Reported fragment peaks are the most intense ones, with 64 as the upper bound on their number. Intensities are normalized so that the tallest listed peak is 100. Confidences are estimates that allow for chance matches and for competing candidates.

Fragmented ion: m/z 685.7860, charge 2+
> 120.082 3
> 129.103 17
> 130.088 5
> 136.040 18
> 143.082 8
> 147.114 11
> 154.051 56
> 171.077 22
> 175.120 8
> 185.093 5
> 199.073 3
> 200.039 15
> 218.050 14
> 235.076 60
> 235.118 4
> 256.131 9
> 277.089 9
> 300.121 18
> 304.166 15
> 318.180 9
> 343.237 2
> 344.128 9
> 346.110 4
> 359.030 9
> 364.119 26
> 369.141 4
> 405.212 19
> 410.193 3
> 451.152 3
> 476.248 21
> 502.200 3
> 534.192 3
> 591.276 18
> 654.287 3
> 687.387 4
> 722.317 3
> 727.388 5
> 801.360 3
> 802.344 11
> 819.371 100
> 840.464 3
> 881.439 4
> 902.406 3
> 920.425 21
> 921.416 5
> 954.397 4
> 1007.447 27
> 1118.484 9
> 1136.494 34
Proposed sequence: SM(ox)ESTPMDASGNK
Posterior probability: 99%
Theoretical neutral mass: 1369.5490 Da; Error: +6.2 ppm; Organism: Arabidopsis thaliana; Observed mass: 1369.557 Da
Ions assigned: 129.10 -> y1-H2O; 130.09 -> y1-NH3; 147.11 -> y1; 171.08 -> b2-CH4SO; 235.08 -> b2; 277.09 -> int. M(ox)E; 300.12 -> b3-CH4SO; 318.18 -> y3; 344.13 -> int. PMD; 346.11 -> b3-H2O; 364.12 -> b3; 405.21 -> y4; 410.19 -> y8 2+; 451.15 -> b4; 476.25 -> y5; 502.20 -> int. PMDAS; 534.19 -> b5-H2O; 591.28 -> y6; 722.32 -> y7; 801.36 -> y8-H2O; 802.34 -> y8-NH3; 819.37 -> y8; 902.41 -> y9-H2O; 920.43 -> y9; 1007.45 -> y10; 1118.48 -> y11-H2O; 1136.49 -> y11

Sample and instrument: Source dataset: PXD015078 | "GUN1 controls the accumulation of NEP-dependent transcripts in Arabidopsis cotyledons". Origin (species): Arabidopsis thaliana. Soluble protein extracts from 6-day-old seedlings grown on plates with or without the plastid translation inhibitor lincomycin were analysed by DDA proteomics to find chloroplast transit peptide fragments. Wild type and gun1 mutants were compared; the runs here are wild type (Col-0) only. Sample details: strain: Col-0; genotype: wild type; material: seedlings (cotyledons); treatment: lincomycin; time: 6 days after sowing; extract: soluble protein fraction. Enzyme: trypsin. Analysis was carried out on Q Exactive.